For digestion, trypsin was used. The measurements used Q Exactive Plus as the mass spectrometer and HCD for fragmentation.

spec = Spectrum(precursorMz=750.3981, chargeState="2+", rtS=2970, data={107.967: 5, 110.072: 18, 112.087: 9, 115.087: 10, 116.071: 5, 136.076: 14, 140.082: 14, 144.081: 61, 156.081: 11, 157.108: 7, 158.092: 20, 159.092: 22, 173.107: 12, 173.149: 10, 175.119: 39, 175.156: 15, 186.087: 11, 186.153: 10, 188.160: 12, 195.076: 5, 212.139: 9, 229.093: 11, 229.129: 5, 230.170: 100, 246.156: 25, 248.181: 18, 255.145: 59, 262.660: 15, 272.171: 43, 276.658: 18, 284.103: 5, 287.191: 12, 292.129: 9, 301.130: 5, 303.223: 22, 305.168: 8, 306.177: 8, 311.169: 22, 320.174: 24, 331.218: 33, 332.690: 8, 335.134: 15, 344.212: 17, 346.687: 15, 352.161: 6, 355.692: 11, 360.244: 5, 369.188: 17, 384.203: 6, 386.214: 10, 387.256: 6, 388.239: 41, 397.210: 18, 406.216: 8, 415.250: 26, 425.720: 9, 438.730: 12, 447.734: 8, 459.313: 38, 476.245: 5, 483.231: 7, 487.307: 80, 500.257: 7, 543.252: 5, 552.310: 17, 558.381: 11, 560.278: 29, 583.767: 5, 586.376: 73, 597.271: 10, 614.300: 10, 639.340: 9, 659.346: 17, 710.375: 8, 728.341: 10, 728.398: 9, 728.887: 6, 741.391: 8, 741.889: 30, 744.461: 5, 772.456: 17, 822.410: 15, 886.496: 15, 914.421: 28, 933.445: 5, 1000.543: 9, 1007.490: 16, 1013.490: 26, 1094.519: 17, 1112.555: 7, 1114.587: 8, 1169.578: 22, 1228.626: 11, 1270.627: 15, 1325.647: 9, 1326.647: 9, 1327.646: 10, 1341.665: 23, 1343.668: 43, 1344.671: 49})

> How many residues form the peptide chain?
The peptide is 11 residues long.

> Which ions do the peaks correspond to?
175.12 is y1 | 272.17 is y2 | 386.21 is y3 | 500.26 is y4 | 614.30 is y5 | 728.34 is y6 | 914.42 is y7 | 1013.49 is y8 | 1112.56 is y9 | 1169.58 is y10 | 331.22 is b1 | 388.24 is b2 | 487.31 is b3 | 586.38 is b4 | 772.46 is b5 | 886.50 is b6 | 1000.54 is b7 | 1114.59 is b8 | 1228.63 is b9 | 157.11 is y1-H2O | 158.09 is y1-NH3 | 255.15 is y2-NH3 | 369.19 is y3-NH3 | 483.23 is y4-NH3 | 597.27 is y5-NH3 | 303.22 is a1 | 360.24 is a2 | 459.31 is a3 | 558.38 is a4 | 744.46 is a5 | 741.39 is parent-H2O(2+) | 741.89 is parent-NH3(2+) | 229.09 is int(NN) | 301.13 is int(WN) | 112.09 is Imm-R-NH3 | 159.09 is Imm-W | 230.17 is whole tag

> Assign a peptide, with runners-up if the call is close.
1. [TMT6plex]-TGVVWNNNNPR [0.99]

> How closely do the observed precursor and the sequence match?
The calculated m/z comes out at 750.3995, for an error of -1.8 ppm.

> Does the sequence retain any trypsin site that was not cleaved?
Zero.